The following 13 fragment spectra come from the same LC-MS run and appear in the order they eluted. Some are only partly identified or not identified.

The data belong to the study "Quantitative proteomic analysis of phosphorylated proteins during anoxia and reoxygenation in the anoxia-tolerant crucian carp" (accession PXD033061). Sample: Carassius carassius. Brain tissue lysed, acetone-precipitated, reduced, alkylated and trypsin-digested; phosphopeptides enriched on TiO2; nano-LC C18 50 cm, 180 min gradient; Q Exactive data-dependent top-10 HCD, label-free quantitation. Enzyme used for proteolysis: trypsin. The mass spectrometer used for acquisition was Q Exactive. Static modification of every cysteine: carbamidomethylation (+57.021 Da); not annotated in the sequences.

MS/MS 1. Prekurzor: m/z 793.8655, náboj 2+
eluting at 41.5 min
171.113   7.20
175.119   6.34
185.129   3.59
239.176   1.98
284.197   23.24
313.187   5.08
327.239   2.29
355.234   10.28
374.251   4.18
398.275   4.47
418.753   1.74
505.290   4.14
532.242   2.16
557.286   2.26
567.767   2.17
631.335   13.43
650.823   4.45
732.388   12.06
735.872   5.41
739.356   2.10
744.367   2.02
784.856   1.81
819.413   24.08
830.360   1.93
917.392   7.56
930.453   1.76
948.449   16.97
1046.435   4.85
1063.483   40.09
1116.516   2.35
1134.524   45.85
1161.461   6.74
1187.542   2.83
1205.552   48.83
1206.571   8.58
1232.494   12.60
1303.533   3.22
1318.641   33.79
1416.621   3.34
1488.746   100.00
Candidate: GILAADESTGS[Phospho]MAKR
How sure: 0.98
Marked peaks: {"171.113": "b2", "175.119": "y1", "185.129": "internal LA", "284.197": "b3", "327.239": "a4", "355.234": "b4", "374.251": "y3", "505.290": "y4", "532.242": "y10-H3PO4(2+)", "567.767": "y11-H3PO4(2+)", "631.335": "y6-H3PO4", "732.388": "y7-H3PO4", "739.356": "b8-H2O", "784.856": "precursor-H2O(2+)", "819.413": "y8-H3PO4", "830.360": "y7", "917.392": "y8", "948.449": "y9-H3PO4", "1046.435": "y9", "1063.483": "y10-H3PO4", "1134.524": "y11-H3PO4", "1161.461": "y10", "1205.552": "y12-H3PO4", "1232.494": "y11", "1303.533": "y12", "1318.641": "y13-H3PO4", "1416.621": "y13"}

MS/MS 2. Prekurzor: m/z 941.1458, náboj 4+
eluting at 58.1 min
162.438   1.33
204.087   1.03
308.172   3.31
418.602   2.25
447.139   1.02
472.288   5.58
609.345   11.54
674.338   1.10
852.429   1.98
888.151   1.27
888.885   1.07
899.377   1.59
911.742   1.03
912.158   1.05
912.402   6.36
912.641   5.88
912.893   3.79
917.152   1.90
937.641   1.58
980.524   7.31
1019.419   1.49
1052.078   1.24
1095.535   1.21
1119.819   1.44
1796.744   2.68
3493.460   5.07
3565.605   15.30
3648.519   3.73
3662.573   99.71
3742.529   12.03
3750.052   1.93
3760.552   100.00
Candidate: IGHHS[Phospho]TSDDSS[Phospho]AYRSVDEVNYWDKQDHPISR
How sure: 0.05
Alternative assignments: IGHHS[Phospho]TSDDSSAYRS[Phospho]VDEVNYWDKQDHPISR, 0.05; IGHHS[Phospho]TSDDSSAYRSVDEVNY[Phospho]WDKQDHPISR, 0.05; IGHHSTS[Phospho]DDSS[Phospho]AYRSVDEVNYWDKQDHPISR, 0.05; anything else, 0.80
Localization is not certain.
Marked peaks (best match): {"308.172": "b3", "472.288": "y4", "609.345": "y5", "852.429": "y7", "980.524": "y8", "1019.419": "b10-H3PO4", "1095.535": "y9", "3493.460": "y29-H3PO4", "3648.519": "y30"}

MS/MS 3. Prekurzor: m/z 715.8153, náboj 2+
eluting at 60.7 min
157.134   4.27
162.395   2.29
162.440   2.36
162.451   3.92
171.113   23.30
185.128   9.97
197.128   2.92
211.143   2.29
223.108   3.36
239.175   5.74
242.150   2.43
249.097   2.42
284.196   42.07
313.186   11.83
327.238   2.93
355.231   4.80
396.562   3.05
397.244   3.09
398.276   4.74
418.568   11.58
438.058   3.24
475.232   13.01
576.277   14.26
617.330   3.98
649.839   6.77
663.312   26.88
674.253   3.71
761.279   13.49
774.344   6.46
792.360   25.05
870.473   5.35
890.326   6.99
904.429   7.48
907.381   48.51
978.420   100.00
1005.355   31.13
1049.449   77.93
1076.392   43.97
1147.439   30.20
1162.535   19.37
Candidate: GILAADESTGS[Phospho]MAK
How sure: 0.95
Marked peaks: {"157.134": "internal LA-CO", "171.113": "b2", "185.128": "internal LA", "284.196": "b3", "327.238": "a4", "355.231": "b4", "475.232": "y5-H3PO4", "576.277": "y6-H3PO4", "663.312": "y7-H3PO4", "674.253": "y6", "761.279": "y7", "792.360": "y8-H3PO4", "890.326": "y8", "907.381": "y9-H3PO4", "978.420": "y10-H3PO4", "1005.355": "y9", "1049.449": "y11-H3PO4", "1076.392": "y10", "1147.439": "y11", "1162.535": "y12-H3PO4"}

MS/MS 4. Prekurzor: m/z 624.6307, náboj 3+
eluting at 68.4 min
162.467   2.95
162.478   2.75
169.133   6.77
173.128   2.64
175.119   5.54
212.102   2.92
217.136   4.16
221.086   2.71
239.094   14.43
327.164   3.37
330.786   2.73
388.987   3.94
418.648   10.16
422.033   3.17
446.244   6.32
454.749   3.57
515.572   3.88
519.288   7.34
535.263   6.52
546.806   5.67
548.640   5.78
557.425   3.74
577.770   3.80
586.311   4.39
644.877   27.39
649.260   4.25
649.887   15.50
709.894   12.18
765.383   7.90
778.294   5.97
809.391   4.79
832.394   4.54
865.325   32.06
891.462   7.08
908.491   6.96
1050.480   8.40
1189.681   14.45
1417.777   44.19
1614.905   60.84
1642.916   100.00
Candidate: QLIRGEPNVSY[Phospho]ICSR
How sure: 0.85
Alternative assignments: anything else, 0.15
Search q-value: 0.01
Marked peaks: {"175.119": "y1", "454.749": "b8(2+)", "535.263": "y4", "778.294": "y5", "865.325": "y6", "891.462": "b8-NH3", "908.491": "b8"}

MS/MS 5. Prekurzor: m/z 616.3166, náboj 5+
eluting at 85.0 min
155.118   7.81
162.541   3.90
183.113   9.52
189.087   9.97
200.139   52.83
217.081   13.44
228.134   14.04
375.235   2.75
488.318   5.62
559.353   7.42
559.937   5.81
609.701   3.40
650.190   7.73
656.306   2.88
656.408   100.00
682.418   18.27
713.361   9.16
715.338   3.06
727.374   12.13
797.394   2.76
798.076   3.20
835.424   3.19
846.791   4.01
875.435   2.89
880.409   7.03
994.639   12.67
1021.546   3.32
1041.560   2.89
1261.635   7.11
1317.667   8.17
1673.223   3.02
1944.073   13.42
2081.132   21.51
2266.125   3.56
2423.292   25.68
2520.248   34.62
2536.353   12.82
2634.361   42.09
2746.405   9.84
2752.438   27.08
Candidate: NLSEIENVHGYVSHSHIS[Phospho]PLKPALVTR
How sure: 0.65
Alternative assignments: NLSEIENVHGYVS[Phospho]HSHISPLKPALVTR, 0.10; NLSEIENVHGYVSHS[Phospho]HISPLKPALVTR, 0.10; anything else, 0.15
Localization is not certain.
Marked peaks (best match): {"189.087": "internal SE-CO", "200.139": "a2", "217.081": "internal SE", "228.134": "b2", "375.235": "y3", "488.318": "y4", "559.353": "y5", "656.408": "y6", "798.076": "y21(3+)", "994.639": "y9", "1021.546": "y18(2+)", "1317.667": "y23(2+)", "1944.073": "y18-H3PO4", "2081.132": "y19-H3PO4", "2423.292": "y22-H3PO4", "2536.353": "y23-H3PO4", "2634.361": "y23", "2746.405": "y24-NH3", "2752.438": "y25-H3PO4"}

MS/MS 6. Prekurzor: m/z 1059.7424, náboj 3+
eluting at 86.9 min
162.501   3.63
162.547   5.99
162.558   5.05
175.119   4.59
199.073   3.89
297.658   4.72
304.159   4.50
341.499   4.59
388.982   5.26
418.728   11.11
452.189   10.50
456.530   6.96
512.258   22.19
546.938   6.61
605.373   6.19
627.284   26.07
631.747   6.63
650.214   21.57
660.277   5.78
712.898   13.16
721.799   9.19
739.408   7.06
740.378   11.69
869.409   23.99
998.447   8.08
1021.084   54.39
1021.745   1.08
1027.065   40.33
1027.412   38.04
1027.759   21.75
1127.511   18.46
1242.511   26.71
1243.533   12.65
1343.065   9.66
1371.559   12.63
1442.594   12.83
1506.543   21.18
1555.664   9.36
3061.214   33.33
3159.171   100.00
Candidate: EAGHGPGTDEMS[Phospho]EDELAEDEEEIDHAER
How sure: 0.60
Alternative assignments: EAGHGPGT[Phospho]DEMSEDELAEDEEEIDHAER, 0.40
Localization is not certain.
From protein: Calcium-transporting ATPase (LOC113094664, A0A6P6P5V4)
Marked peaks (best match): {"175.119": "y1", "304.159": "y2", "452.189": "b5", "512.258": "y4", "627.284": "y5", "721.799": "y12(2+)", "740.378": "y6", "869.409": "y7", "998.447": "y8", "1027.065": "precursor-H3PO4(3+)", "1127.511": "y9", "1242.511": "y10", "1343.065": "y24-H3PO4(2+)", "1371.559": "y11", "1442.594": "y12", "1555.664": "y13"}

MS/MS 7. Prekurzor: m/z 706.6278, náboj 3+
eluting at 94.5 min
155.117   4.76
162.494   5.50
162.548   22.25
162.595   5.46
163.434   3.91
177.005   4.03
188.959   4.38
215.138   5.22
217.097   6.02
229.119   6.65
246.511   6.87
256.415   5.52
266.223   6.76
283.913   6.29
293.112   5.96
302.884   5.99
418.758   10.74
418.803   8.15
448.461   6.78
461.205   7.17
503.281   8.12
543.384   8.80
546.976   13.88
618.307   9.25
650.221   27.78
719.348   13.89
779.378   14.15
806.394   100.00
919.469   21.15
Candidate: S[Phospho]RSLSES[Phospho]YELSTDLQDK
How sure: 0.15
Alternative assignments: SRSLS[Phospho]ES[Phospho]YELSTDLQDK, 0.10; SRS[Phospho]LSES[Phospho]YELSTDLQDK, 0.10; S[Phospho]RSLS[Phospho]ESYELSTDLQDK, 0.10; anything else, 0.55
Localization is not certain.
Marked peaks (best match): {"229.119": "internal DL", "293.112": "internal YE", "503.281": "y4", "618.307": "y5", "719.348": "y6", "806.394": "y7", "919.469": "y8"}

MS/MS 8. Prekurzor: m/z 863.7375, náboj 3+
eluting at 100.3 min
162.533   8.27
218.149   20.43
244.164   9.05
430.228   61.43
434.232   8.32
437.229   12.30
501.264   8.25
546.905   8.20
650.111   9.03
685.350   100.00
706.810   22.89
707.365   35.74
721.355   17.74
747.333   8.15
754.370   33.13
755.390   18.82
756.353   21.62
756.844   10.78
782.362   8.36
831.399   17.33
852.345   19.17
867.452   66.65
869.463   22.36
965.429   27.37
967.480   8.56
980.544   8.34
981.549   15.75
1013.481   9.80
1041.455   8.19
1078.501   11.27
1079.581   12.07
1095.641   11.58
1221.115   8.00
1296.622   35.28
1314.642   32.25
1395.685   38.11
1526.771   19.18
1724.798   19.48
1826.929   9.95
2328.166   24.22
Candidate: ELDKRAS[Phospho]GQAFEVILS[Phospho]PSAPDAK
How sure: 0.90
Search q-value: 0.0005 | From protein: Stathmin (LOC113116145, A0A6P6R2A7)
Marked peaks: {"218.149": "y2", "430.228": "y4", "434.232": "y9-H3PO4(2+)", "501.264": "y5", "685.350": "y7", "706.810": "b12(2+)", "707.365": "b13-H3PO4(2+)", "747.333": "b13-H2O(2+)", "754.370": "y8-H3PO4", "756.353": "b13(2+)", "852.345": "y8", "867.452": "y9-H3PO4", "965.429": "y9", "967.480": "b9-H3PO4", "980.544": "y10-H3PO4", "1078.501": "y10", "1314.642": "b12-H3PO4", "1526.771": "b14-H3PO4"}

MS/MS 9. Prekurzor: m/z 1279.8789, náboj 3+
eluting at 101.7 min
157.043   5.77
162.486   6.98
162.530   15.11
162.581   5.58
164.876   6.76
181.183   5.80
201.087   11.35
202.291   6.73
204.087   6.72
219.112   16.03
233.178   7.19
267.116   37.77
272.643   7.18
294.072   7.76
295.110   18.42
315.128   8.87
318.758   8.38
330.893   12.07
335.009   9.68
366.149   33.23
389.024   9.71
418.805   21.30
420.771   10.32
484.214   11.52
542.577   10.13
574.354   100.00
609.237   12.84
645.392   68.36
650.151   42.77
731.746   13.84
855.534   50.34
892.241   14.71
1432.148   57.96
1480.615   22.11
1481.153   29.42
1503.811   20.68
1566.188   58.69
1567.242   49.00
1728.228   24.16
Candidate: YMAENPTAGLTQEEDEEEVDYDS[Phospho]DGNPIAPTTKK
How sure: 0.40
Alternative assignments: YMAENPTAGLT[Phospho]QEEDEEEVDYDSDGNPIAPTTKK, 0.10; anything else, 0.50
Localization is not certain.
Marked peaks (best match): {"201.087": "internal AE", "267.116": "a2", "295.110": "b2", "315.128": "internal AEN", "366.149": "b3", "574.354": "y5", "609.237": "b5", "645.392": "y6", "855.534": "y8", "1480.615": "y26(2+)", "1566.188": "y29-H3PO4(2+)", "1728.228": "y31-NH3(2+)"}

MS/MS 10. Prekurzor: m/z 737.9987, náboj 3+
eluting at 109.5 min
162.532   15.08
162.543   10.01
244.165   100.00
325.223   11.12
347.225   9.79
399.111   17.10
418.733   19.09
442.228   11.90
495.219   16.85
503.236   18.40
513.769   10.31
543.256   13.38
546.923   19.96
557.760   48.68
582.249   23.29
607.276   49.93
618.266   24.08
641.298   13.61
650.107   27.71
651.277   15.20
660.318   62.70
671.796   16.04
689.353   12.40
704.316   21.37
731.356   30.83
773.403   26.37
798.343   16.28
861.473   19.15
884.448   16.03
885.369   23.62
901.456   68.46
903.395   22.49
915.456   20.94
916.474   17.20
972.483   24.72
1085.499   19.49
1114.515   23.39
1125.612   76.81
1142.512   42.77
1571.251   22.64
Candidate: DLHESSFSLS[Phospho]GAQIDDSVPK
How sure: 0.65
Alternative assignments: DLHESS[Phospho]FSLSGAQIDDSVPK, 0.10; DLHESSFS[Phospho]LSGAQIDDSVPK, 0.10
Localization is not certain.
From protein: Dihydropyrimidinase-related protein 5-like (LOC113117296, A0A6P6R8Y2)
Marked peaks (best match): {"244.165": "y2", "325.223": "y3-H2O", "442.228": "y8-H2O(2+)", "495.219": "b4", "543.256": "b10-H3PO4(2+)", "582.249": "b5", "607.276": "b12-H3PO4(2+)", "651.277": "b6-H2O", "660.318": "y6", "773.403": "y7", "798.343": "b7-H2O", "885.369": "b8-H2O", "901.456": "y8", "903.395": "b8", "972.483": "y9", "1085.499": "b10-H3PO4", "1142.512": "b11-H3PO4"}

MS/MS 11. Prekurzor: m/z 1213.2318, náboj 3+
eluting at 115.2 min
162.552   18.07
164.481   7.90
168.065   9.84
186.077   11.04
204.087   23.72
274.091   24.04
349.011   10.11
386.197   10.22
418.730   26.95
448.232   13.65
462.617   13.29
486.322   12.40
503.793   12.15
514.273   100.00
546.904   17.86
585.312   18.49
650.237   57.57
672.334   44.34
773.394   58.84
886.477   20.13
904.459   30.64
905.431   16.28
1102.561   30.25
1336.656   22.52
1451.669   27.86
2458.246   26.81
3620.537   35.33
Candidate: ST[Phospho]PTRPYISITAQSSTESAQDAYSELTSAGPANR
How sure: 0.15
Alternative assignments: STPTRPYIS[Phospho]ITAQSSTESAQDAYSELTSAGPANR, 0.05; STPTRPYISITAQS[Phospho]STESAQDAYSELTSAGPANR, 0.05; STPTRPYISITAQSSTES[Phospho]AQDAYSELTSAGPANR, 0.05; anything else, 0.70
Localization is not certain.
Marked peaks (best match): {"514.273": "y5", "585.312": "y6", "672.334": "y7", "773.394": "y8", "886.477": "y9", "1102.561": "y11", "1336.656": "y13", "1451.669": "y14"}

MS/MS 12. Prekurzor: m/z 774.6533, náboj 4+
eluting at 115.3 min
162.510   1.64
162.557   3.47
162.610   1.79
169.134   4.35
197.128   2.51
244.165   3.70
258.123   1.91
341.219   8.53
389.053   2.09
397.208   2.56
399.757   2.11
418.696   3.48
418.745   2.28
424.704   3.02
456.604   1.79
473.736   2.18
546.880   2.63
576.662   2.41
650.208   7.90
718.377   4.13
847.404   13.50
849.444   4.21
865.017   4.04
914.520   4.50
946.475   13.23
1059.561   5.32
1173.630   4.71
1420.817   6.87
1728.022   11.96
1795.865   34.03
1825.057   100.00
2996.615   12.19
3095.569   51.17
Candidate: RASGQAFEVILKPPSPVSDVAHSITS[Phospho]PPK
How sure: 0.45
Alternative assignments: RASGQAFEVILKPPS[Phospho]PVSDVAHSITSPPK, 0.20; RASGQAFEVILKPPSPVSDVAHS[Phospho]ITSPPK, 0.10; RASGQAFEVILKPPSPVSDVAHSIT[Phospho]SPPK, 0.05; anything else, 0.20
Localization is not certain.
Marked peaks (best match): {"244.165": "y2", "341.219": "y3", "473.736": "b9(2+)", "847.404": "b8", "849.444": "y17-H3PO4(2+)", "946.475": "b9", "1059.561": "b10", "1795.865": "y17"}

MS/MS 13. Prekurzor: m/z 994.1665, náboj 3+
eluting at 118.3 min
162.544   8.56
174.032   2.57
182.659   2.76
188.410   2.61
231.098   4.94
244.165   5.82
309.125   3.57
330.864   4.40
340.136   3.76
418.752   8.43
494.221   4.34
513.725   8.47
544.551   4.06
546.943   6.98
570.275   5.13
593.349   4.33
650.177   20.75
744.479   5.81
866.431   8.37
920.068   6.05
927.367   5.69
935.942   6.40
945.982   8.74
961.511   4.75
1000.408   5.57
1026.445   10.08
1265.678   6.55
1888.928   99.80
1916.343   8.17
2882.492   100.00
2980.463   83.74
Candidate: RAS[Phospho]GQAFEVILSPSAPDAKGEFPLSTPK
How sure: 0.60
Alternative assignments: anything else, 0.40
Marked peaks: {"244.165": "y2", "513.725": "b9(2+)", "570.275": "b10(2+)", "927.367": "b8", "961.511": "precursor-H3PO4(3+)", "1026.445": "b9"}